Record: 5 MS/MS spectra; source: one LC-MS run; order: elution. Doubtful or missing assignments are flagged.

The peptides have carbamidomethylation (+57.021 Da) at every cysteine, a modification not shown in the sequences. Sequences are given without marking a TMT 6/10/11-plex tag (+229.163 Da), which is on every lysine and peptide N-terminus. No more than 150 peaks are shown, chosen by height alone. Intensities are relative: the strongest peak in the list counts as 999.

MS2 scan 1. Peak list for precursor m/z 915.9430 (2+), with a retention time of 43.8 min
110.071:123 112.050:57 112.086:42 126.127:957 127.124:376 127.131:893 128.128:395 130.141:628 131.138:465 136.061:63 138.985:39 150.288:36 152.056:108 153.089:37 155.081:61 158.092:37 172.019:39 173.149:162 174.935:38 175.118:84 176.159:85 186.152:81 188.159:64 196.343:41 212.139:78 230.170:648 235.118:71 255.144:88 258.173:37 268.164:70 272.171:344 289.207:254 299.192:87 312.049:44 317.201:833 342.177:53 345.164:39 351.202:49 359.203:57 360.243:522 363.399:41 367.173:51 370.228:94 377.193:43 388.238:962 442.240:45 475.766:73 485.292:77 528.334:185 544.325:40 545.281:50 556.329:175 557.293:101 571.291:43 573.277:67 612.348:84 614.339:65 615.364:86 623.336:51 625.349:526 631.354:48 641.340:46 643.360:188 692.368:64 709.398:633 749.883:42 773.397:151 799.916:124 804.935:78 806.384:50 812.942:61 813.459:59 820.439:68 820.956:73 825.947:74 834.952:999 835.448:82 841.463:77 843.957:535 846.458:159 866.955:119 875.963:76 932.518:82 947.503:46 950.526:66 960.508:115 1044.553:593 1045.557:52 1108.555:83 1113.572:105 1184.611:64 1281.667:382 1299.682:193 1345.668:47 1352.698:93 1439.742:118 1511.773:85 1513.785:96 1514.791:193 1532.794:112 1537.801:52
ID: SAPASPT(+79.97)HPGLM(+15.99)SPR [65%] or SAPAS(+79.97)PTHPGLM(+15.99)SPR [35%]
Positional isomers that this scan does not fully resolve.
Peaks accounted for for the first candidate: 388.238 b2, 126.127 tag reporter, 127.131 tag reporter, 317.201 b1, 230.170 intact tag, 709.398 y7-CH4SO, 130.141 tag reporter, 625.349 b5-H2O, 360.243 a2, 131.138 tag reporter, 128.128 tag reporter, 127.124 tag reporter, 272.171 y2, 289.207 a1, 643.360 b5, 528.334 a4, 556.329 b4, 846.458 y8-CH4SO, 773.397 y7, 110.071 immonium H, 866.955 parent-H3PO4 2+, 960.508 b8-H3PO4, 370.228 b2-H2O, 255.144 y2-NH3, 615.364 a5, 175.118 y1, 612.348 y6-CH4SO, 485.292 b3, 268.164 int(PGL), 614.339 b11-H3PO4 2+, 359.203 y3, 342.177 y3-NH3, 1345.668 y13-H3PO4, 442.240 y4-CH4SO, 112.086 immonium R-NH3, 158.092 y1-NH3

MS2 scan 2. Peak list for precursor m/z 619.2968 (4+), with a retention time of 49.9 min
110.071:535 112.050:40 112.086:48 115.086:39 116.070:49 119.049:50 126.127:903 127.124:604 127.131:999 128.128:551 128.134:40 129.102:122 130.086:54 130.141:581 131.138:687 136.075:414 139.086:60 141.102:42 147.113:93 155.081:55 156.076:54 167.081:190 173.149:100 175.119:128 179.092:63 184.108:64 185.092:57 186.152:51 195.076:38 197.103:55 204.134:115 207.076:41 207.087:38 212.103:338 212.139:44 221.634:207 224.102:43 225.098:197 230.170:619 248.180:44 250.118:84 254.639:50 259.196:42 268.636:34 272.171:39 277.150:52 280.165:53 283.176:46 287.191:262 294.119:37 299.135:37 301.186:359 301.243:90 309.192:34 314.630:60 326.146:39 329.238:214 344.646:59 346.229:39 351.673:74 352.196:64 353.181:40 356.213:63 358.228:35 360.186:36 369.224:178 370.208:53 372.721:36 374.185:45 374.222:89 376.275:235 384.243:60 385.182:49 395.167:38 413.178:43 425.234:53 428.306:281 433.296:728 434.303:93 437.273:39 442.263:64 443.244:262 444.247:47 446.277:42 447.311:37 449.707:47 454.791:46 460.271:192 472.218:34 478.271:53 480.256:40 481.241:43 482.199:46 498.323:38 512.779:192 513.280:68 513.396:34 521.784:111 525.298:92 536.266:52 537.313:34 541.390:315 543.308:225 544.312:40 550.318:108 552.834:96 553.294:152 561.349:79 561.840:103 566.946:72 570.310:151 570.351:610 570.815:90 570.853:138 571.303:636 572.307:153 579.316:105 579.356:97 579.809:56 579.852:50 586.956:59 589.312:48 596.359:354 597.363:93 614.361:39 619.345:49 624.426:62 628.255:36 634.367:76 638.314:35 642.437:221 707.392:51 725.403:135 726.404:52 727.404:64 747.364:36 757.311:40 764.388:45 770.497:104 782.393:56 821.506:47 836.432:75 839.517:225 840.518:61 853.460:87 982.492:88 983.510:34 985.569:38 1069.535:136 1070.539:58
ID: GSS(+79.97)QPNLSTSHSEQEYGK [40%] or GSSQPNLS(+79.97)TSHSEQEYGK [35%] or GSSQPNLST(+79.97)SHSEQEYGK [10%] or GSSQPNLSTS(+79.97)HSEQEYGK [10%]
Positional isomers that this scan does not fully resolve.
Peaks accounted for for the first candidate: 127.131 tag reporter, 126.127 tag reporter, 433.296 y2, 131.138 tag reporter, 571.303 b4-H3PO4, 230.170 intact tag, 127.124 tag reporter, 130.141 tag reporter, 128.128 tag reporter, 110.071 immonium H, 136.075 immonium Y, 596.359 y3, 287.191 b1, 443.244 b3-H3PO4, 376.275 y1, 572.307 b4-H3PO4 isotope, 1069.535 y7, 725.403 y4, 434.303 y2 isotope, 597.363 y3 isotope, 374.222 b2, 853.460 y5, 836.432 y5-NH3, 356.213 b2-H2O, 1070.539 y7 isotope, 782.393 b6-H3PO4, 726.404 y4 isotope, 707.392 y4-H2O, 444.247 b3-H3PO4 isotope, 482.199 int(HSEQ), 413.178 int(STSH), 259.196 a1, 128.134 tag reporter, 346.229 a2, 326.146 int(TSH), 638.314 y9-H2O 2+

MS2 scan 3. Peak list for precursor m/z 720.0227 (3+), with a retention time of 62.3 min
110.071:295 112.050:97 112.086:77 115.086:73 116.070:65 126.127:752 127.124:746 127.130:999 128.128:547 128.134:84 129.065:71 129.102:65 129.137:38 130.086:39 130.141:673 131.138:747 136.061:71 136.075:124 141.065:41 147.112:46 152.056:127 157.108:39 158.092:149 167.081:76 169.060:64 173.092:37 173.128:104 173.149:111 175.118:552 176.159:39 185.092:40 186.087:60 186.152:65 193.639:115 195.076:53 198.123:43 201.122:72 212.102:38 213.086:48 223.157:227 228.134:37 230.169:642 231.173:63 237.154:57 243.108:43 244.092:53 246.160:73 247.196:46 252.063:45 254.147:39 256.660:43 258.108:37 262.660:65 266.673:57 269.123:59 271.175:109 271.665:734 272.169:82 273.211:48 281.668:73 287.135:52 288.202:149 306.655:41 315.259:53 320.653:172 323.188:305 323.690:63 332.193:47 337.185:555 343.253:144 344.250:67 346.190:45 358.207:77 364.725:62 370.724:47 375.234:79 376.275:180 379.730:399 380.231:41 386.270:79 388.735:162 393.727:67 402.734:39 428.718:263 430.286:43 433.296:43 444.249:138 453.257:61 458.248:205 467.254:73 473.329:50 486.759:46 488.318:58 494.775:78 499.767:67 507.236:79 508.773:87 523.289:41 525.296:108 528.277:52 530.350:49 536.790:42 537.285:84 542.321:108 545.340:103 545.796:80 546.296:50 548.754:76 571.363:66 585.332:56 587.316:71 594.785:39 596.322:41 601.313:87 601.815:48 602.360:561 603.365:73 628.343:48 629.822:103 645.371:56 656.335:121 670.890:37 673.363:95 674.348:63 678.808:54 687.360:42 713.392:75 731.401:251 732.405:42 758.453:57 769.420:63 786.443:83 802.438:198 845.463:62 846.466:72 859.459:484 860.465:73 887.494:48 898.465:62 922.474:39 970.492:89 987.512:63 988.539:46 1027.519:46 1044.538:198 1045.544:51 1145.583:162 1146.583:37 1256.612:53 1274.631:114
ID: RSS(+79.97)MIETGQGAEGGLSLR [95%]
Chemical formula: C82[13C]4H150N26[15N]O33PS; Explained intensity: 67%; Residues whose order the peaks leave open: M4-I5
Peaks accounted for: 127.130 tag reporter, 126.127 tag reporter, 131.138 tag reporter, 127.124 tag reporter, 271.665 b3-H3PO4 2+, 130.141 tag reporter, 230.169 intact tag, 602.360 y6, 337.185 b4-H3PO4 2+, 175.118 y1, 128.128 tag reporter, 859.459 y9, 731.401 y7, 458.248 b6-H3PO4 2+, 802.438 y8, 1044.538 y11, 320.653 b3 2+, 1145.583 y12, 288.202 y2, 158.092 y1-NH3, 193.639 b1 2+, 1274.631 y13, 271.175 y2-NH3, 542.321 b3-H3PO4, 173.128 int(LS-CO), 545.340 y5, 629.822 b10-H3PO4 2+, 673.363 b4-H3PO4, 970.492 y10-NH3, 508.773 b7-H3PO4 2+, 601.313 b9-H3PO4 2+, 128.134 tag reporter, 537.285 b8-H3PO4 2+, 786.443 b5-H3PO4, 272.169 b3-H3PO4 2+ isotope, 375.234 y3, 507.236 b6 2+, 386.270 b1, 358.207 y3-NH3, 112.086 immonium R-NH3, 548.754 b7-H2O 2+, 713.392 y7-H2O, 860.465 y9 isotope, 603.365 y6 isotope, 201.122 int(LS), 129.065 int(GA), 393.727 b5-H3PO4 2+, 987.512 y10, 231.173 intact tag isotope, 186.087 int(GQ), 269.123 int(TGQ-H2O), 488.318 y4, 237.154 b2 2+, 585.332 y6-NH3, 678.808 b10 2+, 1256.612 y13-H2O, 244.092 int(EGG), 287.135 int(TGQ), 1045.544 y11 isotope, 601.815 b9-H3PO4 2+ isotope, 1027.519 y11-NH3, 243.108 int(GQG), 732.405 y7 isotope, 157.108 y1-H2O, 129.137 tag reporter, 1146.583 y12 isotope, 228.134 int(GGL), 258.108 int(GAE)

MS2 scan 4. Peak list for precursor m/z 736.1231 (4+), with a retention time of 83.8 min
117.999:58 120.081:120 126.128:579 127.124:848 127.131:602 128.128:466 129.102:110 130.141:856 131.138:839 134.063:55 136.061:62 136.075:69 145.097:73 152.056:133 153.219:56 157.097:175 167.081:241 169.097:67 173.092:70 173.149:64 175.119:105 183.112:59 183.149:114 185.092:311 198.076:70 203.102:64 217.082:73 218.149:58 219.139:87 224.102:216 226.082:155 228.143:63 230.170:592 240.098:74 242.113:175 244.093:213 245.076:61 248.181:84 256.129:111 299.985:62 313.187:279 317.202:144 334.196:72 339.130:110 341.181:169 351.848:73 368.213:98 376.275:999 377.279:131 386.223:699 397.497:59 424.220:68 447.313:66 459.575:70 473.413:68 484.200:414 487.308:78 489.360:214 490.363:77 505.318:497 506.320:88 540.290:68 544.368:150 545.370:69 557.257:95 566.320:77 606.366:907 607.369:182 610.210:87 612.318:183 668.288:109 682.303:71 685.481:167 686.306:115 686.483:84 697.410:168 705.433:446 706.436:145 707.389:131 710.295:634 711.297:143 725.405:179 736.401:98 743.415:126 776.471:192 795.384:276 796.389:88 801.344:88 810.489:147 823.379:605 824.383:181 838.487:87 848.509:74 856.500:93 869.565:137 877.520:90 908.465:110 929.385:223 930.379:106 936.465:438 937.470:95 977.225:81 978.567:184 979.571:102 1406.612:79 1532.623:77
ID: SS(+79.97)PELLPSGVTDENEVTTAVTEK [98%]
Chemical formula: C117[13C]8H208N27[15N]2O49P; Explained intensity: 74%; Residues whose order the peaks leave open: P3-E4, P7-V16
Peaks accounted for: 376.275 y1, 606.366 y3, 130.141 tag reporter, 127.124 tag reporter, 131.138 tag reporter, 386.223 b2-H3PO4, 710.295 b4, 823.379 b5, 127.131 tag reporter, 230.170 intact tag, 126.128 tag reporter, 505.318 y2, 128.128 tag reporter, 705.433 y4, 936.465 b6, 484.200 b2, 185.092 int(PS), 795.384 a5, 167.081 int(PS-H2O), 224.102 int(PSG-H2O), 244.093 int(EN), 776.471 y5, 978.567 y7, 612.318 b4-H3PO4, 607.369 y3 isotope, 824.383 b5 isotope, 725.405 b5-H3PO4, 242.113 int(PSG), 157.097 int(GV), 341.181 int(PSGV), 226.082 int(EN-H2O), 706.436 y4 isotope, 317.202 b1, 711.297 b4 isotope, 377.279 y1 isotope, 908.465 a6, 129.102 int(GV-CO), 979.571 y7 isotope, 557.257 int(PSGVTD), 937.470 b6 isotope, 877.520 y6, 796.389 a5 isotope, 506.320 y2 isotope, 838.487 b6-H3PO4, 487.308 y2-H2O, 217.082 int(TD), 145.097 int(TA-CO), 682.303 a4, 173.092 int(TA), 203.102 int(TT), 245.076 int(DE)

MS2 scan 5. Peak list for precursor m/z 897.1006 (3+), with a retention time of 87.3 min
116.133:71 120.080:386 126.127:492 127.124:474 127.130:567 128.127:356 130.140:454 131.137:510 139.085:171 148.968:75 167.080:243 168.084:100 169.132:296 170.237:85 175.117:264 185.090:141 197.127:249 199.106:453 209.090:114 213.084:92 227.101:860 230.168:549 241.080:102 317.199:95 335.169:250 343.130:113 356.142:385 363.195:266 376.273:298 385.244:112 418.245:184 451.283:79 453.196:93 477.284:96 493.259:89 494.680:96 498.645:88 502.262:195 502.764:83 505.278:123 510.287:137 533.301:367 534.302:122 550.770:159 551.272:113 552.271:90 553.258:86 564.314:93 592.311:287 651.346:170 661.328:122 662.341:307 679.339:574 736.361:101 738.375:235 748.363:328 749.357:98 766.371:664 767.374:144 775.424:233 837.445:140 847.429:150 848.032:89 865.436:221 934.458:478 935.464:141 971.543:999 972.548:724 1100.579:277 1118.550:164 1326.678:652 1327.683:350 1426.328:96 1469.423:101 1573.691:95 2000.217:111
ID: STSSSSVS(+79.97)PSFPEEPVLEAVSTR [95%]
Chemical formula: C109[13C]4H183N27[15N]O45P; Explained intensity: 83%; Residues whose order the peaks leave open: S8-F11, P12-E13, P15-V16, A19-V20, S21-T22
Peaks accounted for: 971.543 y9, 227.101 int(PE), 972.548 y9 isotope, 766.371 b6, 1326.678 y12, 679.339 b5, 127.130 tag reporter, 230.168 intact tag, 131.137 tag reporter, 126.127 tag reporter, 934.458 b8-H3PO4, 127.124 tag reporter, 130.140 tag reporter, 199.106 int(PE-CO), 120.080 immonium F, 356.142 int(PEE), 533.301 y5, 128.127 tag reporter, 1327.683 y12 isotope, 748.363 b6-H2O, 662.341 y6, 169.132 int(PV-CO), 592.311 b4, 1100.579 y10, 363.195 y3, 175.117 y1, 197.127 int(PV), 167.080 int(PS-H2O), 738.375 a6, 775.424 y7, 865.436 b7, 418.245 b2, 651.346 a5, 1118.550 b10-H3PO4, 847.429 b7-H2O, 767.374 b6 isotope, 935.464 b8-H3PO4 isotope, 185.090 int(PS), 837.445 a7, 510.287 int(PVLEA), 505.278 b3, 661.328 b5-H2O, 534.302 y5 isotope, 209.090 int(PE-H2O), 477.284 a3, 317.199 b1, 453.196 int(PEEP), 564.314 a4

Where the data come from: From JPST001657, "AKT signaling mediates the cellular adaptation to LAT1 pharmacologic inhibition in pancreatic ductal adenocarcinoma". Species: Homo sapiens. Proteins were proteolysed with trypsin. Recorded on Q Exactive.